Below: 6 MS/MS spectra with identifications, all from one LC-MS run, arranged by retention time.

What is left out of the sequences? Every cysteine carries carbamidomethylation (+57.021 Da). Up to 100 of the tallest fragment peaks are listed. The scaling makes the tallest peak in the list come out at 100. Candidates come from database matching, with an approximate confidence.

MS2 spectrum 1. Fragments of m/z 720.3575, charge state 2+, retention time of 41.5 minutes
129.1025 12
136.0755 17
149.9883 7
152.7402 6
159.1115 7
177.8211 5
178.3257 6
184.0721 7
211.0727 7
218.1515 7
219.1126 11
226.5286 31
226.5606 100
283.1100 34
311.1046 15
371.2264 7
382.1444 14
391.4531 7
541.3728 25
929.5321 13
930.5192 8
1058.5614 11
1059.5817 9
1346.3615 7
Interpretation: M[Oxidation]YAEGTTEPLLAK 90%
Cleavages seen: 5 of 12
Precursor neutral mass: 1438.700 Da
Identified fragments: 129.10 (y1-H2O) | 136.08 (Y immonium) | 218.15 (y2) | 283.11 (a2) | 311.10 (b2) | 382.14 (b3) | 541.37 (y5) | 929.53 (y9) | 1058.56 (y10)

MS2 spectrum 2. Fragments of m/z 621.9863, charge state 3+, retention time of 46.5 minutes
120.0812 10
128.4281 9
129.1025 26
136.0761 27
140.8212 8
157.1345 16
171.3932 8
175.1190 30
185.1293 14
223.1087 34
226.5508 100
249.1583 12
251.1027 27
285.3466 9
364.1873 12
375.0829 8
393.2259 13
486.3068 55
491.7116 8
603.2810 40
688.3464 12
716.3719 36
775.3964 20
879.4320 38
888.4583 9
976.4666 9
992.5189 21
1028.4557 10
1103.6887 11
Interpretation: ALKDYQQELSSDPTIR 90%
Cleavages seen: 5 of 15
Precursor neutral mass: 1862.937 Da
Identified fragments: 136.08 (Y immonium) | 157.13 (a2) | 175.12 (y1) | 185.13 (b2) | 486.31 (y4) | 775.40 (y7) | 888.46 (y15-NH3++) | 976.47 (b8)
Probable co-eluting peptide: SYLYLANQDR (2+, m/z 621.81): 251.10 (b2) | 364.19 (b3) | 716.37 (y6) | 879.43 (y7) | 992.52 (y8)

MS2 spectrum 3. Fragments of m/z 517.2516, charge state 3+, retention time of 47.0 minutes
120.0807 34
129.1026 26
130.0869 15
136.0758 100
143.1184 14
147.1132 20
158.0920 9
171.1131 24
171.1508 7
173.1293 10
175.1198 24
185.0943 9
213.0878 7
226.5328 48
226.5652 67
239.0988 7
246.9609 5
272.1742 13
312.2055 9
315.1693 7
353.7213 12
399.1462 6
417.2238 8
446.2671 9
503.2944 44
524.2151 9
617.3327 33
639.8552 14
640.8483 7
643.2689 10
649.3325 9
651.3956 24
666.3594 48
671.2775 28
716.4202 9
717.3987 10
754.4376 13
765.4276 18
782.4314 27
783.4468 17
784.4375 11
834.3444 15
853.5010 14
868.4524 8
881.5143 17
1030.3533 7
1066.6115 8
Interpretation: HAEDAFYVVTNAGR 90%
Cleavages seen: 6 of 13
Precursor neutral mass: 1548.733 Da
Identified fragments: 120.08 (F immonium) | 136.08 (Y immonium) | 158.09 (y1-NH3) | 175.12 (y1) | 315.17 (internal-VTN) | 417.22 (y4) | 524.22 (b5) | 617.33 (y6) | 671.28 (b6) | 834.34 (b7)

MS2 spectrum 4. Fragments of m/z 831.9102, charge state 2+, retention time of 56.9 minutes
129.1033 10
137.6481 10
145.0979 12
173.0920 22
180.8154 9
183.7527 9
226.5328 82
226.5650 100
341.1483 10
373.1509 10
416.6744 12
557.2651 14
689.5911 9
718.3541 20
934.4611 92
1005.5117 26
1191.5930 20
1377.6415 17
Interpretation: TAIGEWAPNGEVQYK 90%
Cleavages seen: 3 of 14
Precursor neutral mass: 1661.806 Da
Identified fragments: 129.10 (y1-H2O) | 145.10 (a2) | 173.09 (b2) | 373.15 (internal-GEW) | 934.46 (y8) | 1377.64 (y12)

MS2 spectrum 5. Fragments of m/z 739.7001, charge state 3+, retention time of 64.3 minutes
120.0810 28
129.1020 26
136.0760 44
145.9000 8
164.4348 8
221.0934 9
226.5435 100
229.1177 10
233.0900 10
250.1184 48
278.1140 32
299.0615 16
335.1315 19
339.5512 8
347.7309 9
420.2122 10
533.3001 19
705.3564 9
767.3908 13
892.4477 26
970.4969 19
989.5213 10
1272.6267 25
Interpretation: NYGVFINHPGEVEVEIGSEK 90%
Cleavages seen: 8 of 19
Precursor neutral mass: 2216.078 Da
Identified fragments: 120.08 (F immonium) | 129.10 (y1-H2O) | 136.08 (Y immonium) | 221.09 (internal-YG) | 229.12 (internal-EV) | 250.12 (a2) | 278.11 (b2) | 335.13 (b3) | 420.21 (y4) | 533.30 (y5) | 705.36 (y13++) | 892.45 (y16++) | 970.50 (y18++) | 989.52 (y9) | 1272.63 (y12)

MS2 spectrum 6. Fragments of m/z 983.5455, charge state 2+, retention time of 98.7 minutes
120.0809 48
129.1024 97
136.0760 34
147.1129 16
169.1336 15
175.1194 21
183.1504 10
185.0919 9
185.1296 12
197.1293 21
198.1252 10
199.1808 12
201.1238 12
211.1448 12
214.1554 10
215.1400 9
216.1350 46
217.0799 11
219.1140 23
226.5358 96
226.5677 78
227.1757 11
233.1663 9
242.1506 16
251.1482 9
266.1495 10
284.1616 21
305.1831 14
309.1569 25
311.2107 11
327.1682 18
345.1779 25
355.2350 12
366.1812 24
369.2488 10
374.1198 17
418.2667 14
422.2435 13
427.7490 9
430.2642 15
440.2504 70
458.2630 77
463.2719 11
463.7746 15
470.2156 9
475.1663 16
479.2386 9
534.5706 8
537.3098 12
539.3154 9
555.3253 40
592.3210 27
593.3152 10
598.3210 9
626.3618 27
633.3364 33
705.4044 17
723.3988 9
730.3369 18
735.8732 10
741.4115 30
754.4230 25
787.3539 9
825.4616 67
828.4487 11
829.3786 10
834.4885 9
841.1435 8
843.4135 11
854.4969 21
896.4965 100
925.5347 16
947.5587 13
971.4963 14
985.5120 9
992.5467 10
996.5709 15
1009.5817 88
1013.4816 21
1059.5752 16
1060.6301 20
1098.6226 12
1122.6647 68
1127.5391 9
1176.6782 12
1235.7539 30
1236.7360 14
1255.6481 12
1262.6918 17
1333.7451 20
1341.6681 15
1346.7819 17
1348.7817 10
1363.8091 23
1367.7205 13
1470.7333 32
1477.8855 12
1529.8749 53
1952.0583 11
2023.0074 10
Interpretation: AFFAPVASDILTAQVIFR 90%
Cleavages seen: 8 of 17
Precursor neutral mass: 1965.076 Da
Identified fragments: 120.08 (F immonium) | 175.12 (y1) | 219.11 (b2) | 366.18 (b3) | 633.34 (b6) | 834.49 (y7) | 947.56 (y8) | 1262.69 (y11) | 1333.75 (y12) | 1529.87 (y14)

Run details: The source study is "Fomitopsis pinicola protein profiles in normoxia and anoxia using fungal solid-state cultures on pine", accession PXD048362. organism=Fomitopsis pinicola. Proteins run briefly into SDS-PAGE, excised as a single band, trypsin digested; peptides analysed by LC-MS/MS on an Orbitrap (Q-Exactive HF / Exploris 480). Proteins were proteolysed with trypsin. Measurements were performed with Orbitrap Exploris 480 as the instrument.